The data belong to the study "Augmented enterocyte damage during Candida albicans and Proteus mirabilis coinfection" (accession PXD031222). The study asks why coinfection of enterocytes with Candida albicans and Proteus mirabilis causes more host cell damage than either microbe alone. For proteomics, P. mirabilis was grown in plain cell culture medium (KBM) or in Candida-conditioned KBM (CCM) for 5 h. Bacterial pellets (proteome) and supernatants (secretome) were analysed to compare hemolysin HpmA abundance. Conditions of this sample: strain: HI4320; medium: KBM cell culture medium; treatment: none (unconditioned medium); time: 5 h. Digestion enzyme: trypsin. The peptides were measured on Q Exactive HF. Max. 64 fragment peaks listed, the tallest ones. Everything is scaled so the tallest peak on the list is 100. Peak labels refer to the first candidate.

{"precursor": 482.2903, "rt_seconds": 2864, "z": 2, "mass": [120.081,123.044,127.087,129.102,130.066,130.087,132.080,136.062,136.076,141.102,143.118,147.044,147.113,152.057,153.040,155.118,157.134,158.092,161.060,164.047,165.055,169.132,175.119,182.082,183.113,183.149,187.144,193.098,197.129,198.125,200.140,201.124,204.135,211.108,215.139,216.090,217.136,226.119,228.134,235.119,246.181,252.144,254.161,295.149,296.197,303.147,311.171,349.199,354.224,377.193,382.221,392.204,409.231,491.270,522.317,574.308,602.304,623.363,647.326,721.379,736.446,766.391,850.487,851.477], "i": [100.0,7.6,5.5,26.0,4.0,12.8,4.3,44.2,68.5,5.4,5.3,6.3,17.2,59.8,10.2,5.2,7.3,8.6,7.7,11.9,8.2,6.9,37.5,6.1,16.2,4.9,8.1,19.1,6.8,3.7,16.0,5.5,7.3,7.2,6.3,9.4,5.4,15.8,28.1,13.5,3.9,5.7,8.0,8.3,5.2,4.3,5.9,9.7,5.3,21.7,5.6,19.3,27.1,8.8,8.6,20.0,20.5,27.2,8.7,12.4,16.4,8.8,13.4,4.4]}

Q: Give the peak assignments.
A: y1 (175.119), y3 (409.231), y4 (522.317), y5 (623.363), y6 (736.446), y7 (850.487), b2 (228.134), y1-NH3 (158.092), y2-NH3 (295.149), y3-NH3 (392.204), b2-NH3 (211.108), a2 (200.140)

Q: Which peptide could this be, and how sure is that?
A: INITLPHR
How sure: very strong, 99%
Next best: none in contention

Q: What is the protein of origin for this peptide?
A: Phage protein (PMI0817, B4ET85, Proteus mirabilis), residues 96 to 103.

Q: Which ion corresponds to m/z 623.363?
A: You are looking at y5 at m/z 623.363, which corresponds to the last 5 residues (TLPHR), charge 1+.

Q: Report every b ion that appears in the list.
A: b2.